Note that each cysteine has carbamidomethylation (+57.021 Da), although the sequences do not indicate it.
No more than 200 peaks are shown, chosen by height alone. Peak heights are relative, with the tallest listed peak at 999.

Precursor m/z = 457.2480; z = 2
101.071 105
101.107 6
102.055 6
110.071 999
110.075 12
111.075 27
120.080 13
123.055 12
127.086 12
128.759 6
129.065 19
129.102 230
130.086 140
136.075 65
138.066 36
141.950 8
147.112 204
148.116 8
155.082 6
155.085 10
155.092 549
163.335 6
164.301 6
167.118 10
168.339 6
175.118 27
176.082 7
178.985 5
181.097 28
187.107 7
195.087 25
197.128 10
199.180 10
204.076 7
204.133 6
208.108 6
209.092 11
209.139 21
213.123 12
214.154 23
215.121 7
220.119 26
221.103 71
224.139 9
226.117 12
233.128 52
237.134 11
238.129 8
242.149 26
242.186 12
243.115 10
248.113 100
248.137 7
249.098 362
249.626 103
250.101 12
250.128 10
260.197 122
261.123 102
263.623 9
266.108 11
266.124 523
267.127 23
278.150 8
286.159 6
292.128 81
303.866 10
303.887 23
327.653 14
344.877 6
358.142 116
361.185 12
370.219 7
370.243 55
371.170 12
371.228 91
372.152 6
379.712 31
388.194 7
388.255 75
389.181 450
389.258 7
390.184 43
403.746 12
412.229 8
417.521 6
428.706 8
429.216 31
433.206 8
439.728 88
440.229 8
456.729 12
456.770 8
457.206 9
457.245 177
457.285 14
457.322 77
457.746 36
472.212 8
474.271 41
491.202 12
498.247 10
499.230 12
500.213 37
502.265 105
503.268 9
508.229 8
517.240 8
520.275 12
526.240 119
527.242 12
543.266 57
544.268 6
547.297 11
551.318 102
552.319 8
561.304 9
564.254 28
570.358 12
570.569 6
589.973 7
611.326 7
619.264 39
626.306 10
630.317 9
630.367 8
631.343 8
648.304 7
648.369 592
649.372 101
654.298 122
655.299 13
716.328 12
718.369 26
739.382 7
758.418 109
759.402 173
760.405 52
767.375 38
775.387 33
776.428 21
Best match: HQPYQLK
Assignment confidence: 99%
Calculated mass: 912.4818 Da | Error: -0.3 ppm | Explained intensity: 72% | Cleavages seen: 6 of 6 | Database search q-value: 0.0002 | From protein: Synaptopodin 2-like protein (SYNPO2L, Q9H987) | Species: Homo sapiens | Measured neutral mass: 912.481 Da
Fragment matches: immonium Q = 101.071, immonium K = 101.107, immonium H = 110.071, immonium H 13C = 111.075, y1-H2O = 129.102, y1-NH3 = 130.086, immonium Y = 136.075, y1 = 147.112, y1 13C = 148.116, int(QL-CO) = 214.154, int(QP) = 226.117, int(PY-CO) = 233.128, a2 = 238.129, int(QL) = 242.149, y2-H2O = 242.186, b2-H2O = 248.113, b2-NH3 = 249.098, b2-NH3 13C = 250.101, y2 = 260.197, int(PY) = 261.123, b4^2+ = 263.623, b2 = 266.124, b2 13C = 267.127, int(YQ) = 292.128, b5^2+ = 327.653, y3-H2O = 370.243, y3-NH3 = 371.228, y3 = 388.255, int(QPY) = 389.181, y3 13C = 389.258, int(QPY) 13C = 390.184, precursor^2+ = 457.245, precursor^2+ 13C = 457.746, a4 = 498.247, int(PYQL) = 502.265, int(PYQL) 13C = 503.268, b4-H2O = 508.229, int(QPYQ) = 517.240, b4 = 526.240, b4 13C = 527.242, y4 = 551.318, y4 13C = 552.319, a5 = 626.306, y5-NH3 = 631.343, y5 = 648.369, y5 13C = 649.372, b5 = 654.298, b5 13C = 655.299, a6 = 739.382, y6-NH3 = 759.402, y6-NH3 13C = 760.405, b6 = 767.375, y6 = 776.428

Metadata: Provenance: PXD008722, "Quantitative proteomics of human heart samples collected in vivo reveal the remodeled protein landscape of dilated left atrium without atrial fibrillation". Species: Homo sapiens. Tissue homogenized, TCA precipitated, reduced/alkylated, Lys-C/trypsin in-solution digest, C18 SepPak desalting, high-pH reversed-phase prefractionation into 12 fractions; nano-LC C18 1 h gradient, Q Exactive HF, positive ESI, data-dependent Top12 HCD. Sample conditions: material: right atrium biopsy; clinical group: mitral valve regurgitation; fraction: 1. Protease: trypsin. Peptide fragmentation: HCD.